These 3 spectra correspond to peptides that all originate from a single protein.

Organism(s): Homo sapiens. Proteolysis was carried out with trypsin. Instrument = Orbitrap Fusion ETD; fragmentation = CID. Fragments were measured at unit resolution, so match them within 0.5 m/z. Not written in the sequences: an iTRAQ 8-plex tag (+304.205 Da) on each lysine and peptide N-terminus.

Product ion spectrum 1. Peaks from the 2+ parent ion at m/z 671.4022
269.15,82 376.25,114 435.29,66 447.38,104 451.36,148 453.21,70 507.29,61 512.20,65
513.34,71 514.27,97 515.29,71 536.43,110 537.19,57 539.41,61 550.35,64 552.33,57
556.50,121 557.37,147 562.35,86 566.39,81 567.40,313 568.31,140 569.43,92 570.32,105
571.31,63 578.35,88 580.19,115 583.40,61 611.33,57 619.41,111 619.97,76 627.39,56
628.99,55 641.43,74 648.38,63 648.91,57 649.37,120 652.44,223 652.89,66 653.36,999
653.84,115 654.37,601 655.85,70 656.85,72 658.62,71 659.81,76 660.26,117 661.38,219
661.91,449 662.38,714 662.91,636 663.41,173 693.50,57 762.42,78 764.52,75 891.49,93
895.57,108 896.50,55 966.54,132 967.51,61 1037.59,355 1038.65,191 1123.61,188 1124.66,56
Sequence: AAMALEK
Probability correct: 0.98
Labelled peaks: b1 (376.25), b2 (447.38), y1 (451.36), a3 (550.35), y2-H2O (562.35), b3 (578.35), b4 (649.37), precursor-H2O^2 (662.38), y3 (693.50), b5 (762.42), y4 (764.52), b6 (891.49), y5 (895.57), y5 iso1 (896.50), y6 (966.54), y6 iso1 (967.51)

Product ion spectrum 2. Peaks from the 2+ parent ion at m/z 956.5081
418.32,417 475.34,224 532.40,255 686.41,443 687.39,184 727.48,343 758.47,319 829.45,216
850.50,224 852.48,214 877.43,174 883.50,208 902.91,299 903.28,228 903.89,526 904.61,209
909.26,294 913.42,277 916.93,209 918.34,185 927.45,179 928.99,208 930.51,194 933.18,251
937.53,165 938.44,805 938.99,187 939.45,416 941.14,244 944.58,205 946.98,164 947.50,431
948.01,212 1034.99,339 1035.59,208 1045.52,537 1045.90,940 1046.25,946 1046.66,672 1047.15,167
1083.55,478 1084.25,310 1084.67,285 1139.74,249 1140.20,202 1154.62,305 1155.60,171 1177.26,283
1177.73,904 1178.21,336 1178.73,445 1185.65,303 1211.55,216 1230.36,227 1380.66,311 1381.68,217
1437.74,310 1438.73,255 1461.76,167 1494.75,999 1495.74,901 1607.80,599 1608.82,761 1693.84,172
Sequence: LGGPEAGLGEYLFER
Probability correct: 0.99
Labelled peaks: b1 (418.32), b2 (475.34), b3 (532.40), y5 (727.48), b5 (758.47), b6 (829.45), y7 (913.42), precursor-H2O^2 (947.50), y9 (1083.55), y10 (1154.62), y10 iso1 (1155.60), b10 (1185.65), y12 (1380.66), y12 iso1 (1381.68), y13 (1437.74), y13 iso1 (1438.73), b12 (1461.76), y14 (1494.75), y14 iso1 (1495.74), b13 (1608.82)

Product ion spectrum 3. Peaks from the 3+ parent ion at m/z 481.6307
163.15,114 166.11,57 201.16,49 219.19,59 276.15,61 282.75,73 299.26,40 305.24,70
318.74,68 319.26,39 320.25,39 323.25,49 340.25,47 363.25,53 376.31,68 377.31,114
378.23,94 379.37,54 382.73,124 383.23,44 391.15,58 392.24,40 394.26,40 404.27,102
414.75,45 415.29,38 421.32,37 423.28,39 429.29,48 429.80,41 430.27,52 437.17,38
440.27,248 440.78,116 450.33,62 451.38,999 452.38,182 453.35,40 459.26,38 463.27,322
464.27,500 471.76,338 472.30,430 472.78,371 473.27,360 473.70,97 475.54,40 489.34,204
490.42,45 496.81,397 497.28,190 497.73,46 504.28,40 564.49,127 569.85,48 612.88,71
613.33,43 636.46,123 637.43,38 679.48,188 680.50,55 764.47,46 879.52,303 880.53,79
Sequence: ALFQDIK
Probability correct: 0.98
Labelled peaks: b1 (376.31), b4^2 (382.73), y4^2 (404.27), b5^2 (440.27), y1 (451.38), y1 iso1 (452.38), b2 (489.34), b2 iso1 (490.42), b6^2 (496.81), y2 (564.49), b3 (636.46), b3 iso1 (637.43), y3 (679.48), y3 iso1 (680.50), b4 (764.47), b5 (879.52), b5 iso1 (880.53)

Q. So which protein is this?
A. Ferritin light chain (FTL, P02792).

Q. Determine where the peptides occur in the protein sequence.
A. ALFQDIK (77-83), AAMALEK (99-105), LGGPEAGLGEYLFER (155-169).

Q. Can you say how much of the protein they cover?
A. Residue count: 29 covered of 175 total (17%).